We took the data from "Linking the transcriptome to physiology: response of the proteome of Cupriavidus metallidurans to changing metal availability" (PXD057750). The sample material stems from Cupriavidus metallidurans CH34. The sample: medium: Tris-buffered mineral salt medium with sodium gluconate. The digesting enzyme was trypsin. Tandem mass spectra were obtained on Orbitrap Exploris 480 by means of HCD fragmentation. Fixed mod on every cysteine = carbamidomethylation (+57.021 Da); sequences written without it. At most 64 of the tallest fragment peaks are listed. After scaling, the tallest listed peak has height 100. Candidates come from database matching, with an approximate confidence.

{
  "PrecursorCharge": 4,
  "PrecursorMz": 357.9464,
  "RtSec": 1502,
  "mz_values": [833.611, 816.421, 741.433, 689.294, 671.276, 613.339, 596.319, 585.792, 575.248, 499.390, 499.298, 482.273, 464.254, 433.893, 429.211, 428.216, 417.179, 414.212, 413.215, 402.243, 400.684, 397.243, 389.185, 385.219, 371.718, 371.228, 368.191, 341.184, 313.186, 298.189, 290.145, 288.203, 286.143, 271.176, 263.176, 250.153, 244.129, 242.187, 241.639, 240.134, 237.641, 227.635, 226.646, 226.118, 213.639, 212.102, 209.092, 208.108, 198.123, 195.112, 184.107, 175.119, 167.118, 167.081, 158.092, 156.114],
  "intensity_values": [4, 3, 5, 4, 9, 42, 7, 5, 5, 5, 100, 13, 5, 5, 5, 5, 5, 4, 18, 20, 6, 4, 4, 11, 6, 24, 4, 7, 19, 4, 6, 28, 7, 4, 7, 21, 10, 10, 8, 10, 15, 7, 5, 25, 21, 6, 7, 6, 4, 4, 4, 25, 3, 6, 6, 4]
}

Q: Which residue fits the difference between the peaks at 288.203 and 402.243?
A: The gap comes to 114.040. The residue that fits is asparagine (N), residue mass 114.043.

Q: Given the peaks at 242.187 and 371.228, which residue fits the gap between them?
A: Gap: 129.041 | Match: glutamate (E) | Residue mass: 129.043

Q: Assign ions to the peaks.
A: 499.298 y_4, 613.339 y_5, 288.203 y_2, 175.119 y_1, 371.228 b_3, 250.153 y_4^2, 402.243 y_3, 482.273 y_4-17, 385.219 y_3-17, 242.187 b_2, 244.129 int(DK), 241.639 y_4-17^2, 596.319 y_5-17, 212.102 int(NP), 158.092 y_1-17, 429.211 int(ADKN), 741.433 y_6, 464.254 y_8^2, 271.176 y_2-17, 389.185 int(KEM), 184.107 int(NP-28), 816.421 b_7

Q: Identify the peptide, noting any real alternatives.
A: LKEMADKNPNLR
Certainty: very high

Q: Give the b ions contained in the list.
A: b2, b3 and b7.

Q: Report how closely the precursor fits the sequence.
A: The expected m/z is 357.9461, making the error +0.7 ppm.